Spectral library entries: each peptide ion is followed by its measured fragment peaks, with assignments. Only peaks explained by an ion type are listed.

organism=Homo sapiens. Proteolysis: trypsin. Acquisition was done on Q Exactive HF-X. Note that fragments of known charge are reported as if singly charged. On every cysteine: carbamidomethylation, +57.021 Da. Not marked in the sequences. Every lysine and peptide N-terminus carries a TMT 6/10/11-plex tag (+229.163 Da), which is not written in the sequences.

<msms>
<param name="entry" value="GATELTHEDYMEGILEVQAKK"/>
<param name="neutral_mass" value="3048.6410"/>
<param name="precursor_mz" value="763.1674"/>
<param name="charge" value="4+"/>
<mzs>101.071 102.055 110.072 136.076 230.171 239.115 267.109 300.156 318.113 376.277 382.137 459.278 560.327 588.321 701.406 733.537 784.443 802.454 804.573 911.518 921.502 932.633 939.513 1031.703 1040.564 1068.556 1160.745 1165.574 1183.584 1273.829 1318.652 1346.648 1386.915 1443.936 1477.689 1572.977 1606.732 1663.753 1704.020 1867.087 1982.111 2111.155 2248.213</mzs>
<intensities>4.12 9.47 100.00 16.80 59.23 7.89 6.19 4.08 4.15 23.77 8.62 4.12 3.82 30.86 25.29 7.10 16.37 43.43 12.16 9.48 9.12 15.31 18.42 20.06 6.01 17.54 18.29 7.29 82.03 29.76 18.47 21.52 5.52 29.52 4.80 19.46 6.88 13.17 15.97 8.77 11.24 7.23 6.30</intensities>
<label>"imm Q" "imm E" "imm H" "imm Y" "cleaved tag" "int. TH" "int. HE" "int. EGI" "int. MEG" "y1" "int. HED" "b3" "a4" "b4" "b5" "y2" "b6-H2O" "b6" "y3" "a7" "b7-H2O" "y4" "b7" "y5" "a8" "b8" "y6" "b9-H2O" "b9" "y7" "a10" "b10" "y8" "y9" "b11" "y10" "b12" "b13" "y11" "y12" "y13" "y14" "y15"</label>
</msms>
Assignment confidence: 99%